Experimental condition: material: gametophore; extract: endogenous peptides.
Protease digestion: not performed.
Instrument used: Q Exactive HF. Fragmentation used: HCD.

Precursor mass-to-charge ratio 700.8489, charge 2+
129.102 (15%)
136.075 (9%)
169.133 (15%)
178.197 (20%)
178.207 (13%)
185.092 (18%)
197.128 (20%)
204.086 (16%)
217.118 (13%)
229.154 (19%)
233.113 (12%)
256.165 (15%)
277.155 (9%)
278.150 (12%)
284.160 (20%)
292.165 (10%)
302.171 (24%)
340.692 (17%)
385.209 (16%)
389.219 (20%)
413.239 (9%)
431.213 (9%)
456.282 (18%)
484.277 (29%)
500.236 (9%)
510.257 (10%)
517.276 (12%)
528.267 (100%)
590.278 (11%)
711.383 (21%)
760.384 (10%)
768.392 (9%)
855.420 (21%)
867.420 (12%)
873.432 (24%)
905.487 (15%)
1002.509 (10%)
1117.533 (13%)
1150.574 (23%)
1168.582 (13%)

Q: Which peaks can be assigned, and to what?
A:
ion	m/z
y2+	233.113
y4+	431.213
y5+	528.267
y10+	1002.509
y11+	1117.533
b2+	185.092
b3+	284.160
b5+	500.236
b9+	873.432
b12+	1168.582
y5-H2O+	510.257
b8-H2O+	768.392
b9-H2O+	855.420
b12-H2O+	1150.574
a3+	256.165

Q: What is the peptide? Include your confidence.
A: (ac)-AAVDTKSASPPTVD
How sure: 0.99

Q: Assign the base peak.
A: m/z 528.267 is due to y5+, that is, the last 5 residues (PPTVD), charge 1+.

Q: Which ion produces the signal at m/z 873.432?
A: The ion b9+ accounts for m/z 873.432: the first 9 residues (AAVDTKSAS), charge 1+.